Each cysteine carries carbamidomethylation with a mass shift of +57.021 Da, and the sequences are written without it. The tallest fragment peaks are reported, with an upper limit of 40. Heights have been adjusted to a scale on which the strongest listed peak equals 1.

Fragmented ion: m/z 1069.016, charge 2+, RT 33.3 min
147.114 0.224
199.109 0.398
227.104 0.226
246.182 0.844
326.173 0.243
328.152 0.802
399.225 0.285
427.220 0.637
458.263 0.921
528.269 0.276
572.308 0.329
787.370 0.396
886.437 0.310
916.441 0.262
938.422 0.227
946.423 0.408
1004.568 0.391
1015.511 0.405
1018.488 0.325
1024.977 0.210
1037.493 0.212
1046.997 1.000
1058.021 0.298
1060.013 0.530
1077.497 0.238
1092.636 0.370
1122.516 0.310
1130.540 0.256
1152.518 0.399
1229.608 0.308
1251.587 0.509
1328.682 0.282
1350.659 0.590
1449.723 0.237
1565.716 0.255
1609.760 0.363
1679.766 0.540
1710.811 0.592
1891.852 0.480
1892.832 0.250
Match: TPEVTCVVVDVSQENPDVK plus a sodium ion in place of a proton (+21.982 Da), site not determined
Confidence in the match: 90%
Labelled peaks:
m/z 147.114: y1
m/z 199.109: b2
m/z 227.104: PE internal
m/z 246.182: y2
m/z 326.173: PEV internal
m/z 328.152: b3
m/z 399.225: a4
m/z 427.220: b4
m/z 458.263: y4
m/z 528.269: b5
m/z 572.308: y5
m/z 787.370: b7
m/z 886.437: b8
m/z 916.441: y8
m/z 1015.511: y9
m/z 1018.488: y18++
m/z 1060.013: p-H2O++
m/z 1122.516: b10
m/z 1152.518: y10
m/z 1251.587: y11
m/z 1350.659: y12
m/z 1449.723: y13
m/z 1565.716: b14
m/z 1609.760: y14
m/z 1679.766: b15
m/z 1710.811: y15
m/z 1891.852: b17

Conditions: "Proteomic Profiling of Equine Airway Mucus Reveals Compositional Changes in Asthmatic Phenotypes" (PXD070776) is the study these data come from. The material is from Equus caballus. The proteins had been digested by trypsin. Fragmentation was carried out by HCD, with Q Exactive HF as the instrument.